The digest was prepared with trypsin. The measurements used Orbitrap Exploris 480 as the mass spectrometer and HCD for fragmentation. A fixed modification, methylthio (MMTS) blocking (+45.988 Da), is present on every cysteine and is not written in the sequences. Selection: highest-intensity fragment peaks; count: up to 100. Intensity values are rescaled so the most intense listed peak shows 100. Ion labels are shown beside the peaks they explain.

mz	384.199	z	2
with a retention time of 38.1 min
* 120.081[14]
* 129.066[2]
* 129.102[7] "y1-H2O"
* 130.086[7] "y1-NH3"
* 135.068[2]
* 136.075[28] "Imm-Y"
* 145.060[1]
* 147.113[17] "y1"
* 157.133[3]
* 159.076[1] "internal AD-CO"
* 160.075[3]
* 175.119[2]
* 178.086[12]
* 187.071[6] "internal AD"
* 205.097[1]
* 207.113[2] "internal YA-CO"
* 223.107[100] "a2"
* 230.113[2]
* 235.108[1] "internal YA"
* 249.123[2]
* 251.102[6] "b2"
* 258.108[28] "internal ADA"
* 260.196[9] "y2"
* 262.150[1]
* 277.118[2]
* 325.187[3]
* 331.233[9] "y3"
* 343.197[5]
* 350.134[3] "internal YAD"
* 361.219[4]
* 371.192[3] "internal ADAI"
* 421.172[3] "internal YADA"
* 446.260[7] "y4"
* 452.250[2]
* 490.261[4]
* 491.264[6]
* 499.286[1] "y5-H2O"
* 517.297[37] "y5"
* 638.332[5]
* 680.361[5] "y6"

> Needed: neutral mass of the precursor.
It is 766.383 Da, since (m/z − 1.00728) × 2 gives that value.

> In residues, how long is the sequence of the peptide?
It contains 7 residues.

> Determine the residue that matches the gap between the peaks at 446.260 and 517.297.
The peaks are 71.037 apart, matching alanine (A) with residue mass 71.037.

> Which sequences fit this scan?
SYADAIK 99%

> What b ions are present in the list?
b2.

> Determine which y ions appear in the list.
y1, y2, y3, y4, y5 and y6.

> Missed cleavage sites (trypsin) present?
None were missed.

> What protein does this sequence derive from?
ribulose-phosphate 3-epimerase (AXG93_763s1190, A0A176WRD6), residues 451 to 457; number of other genes with the same peptide: 1.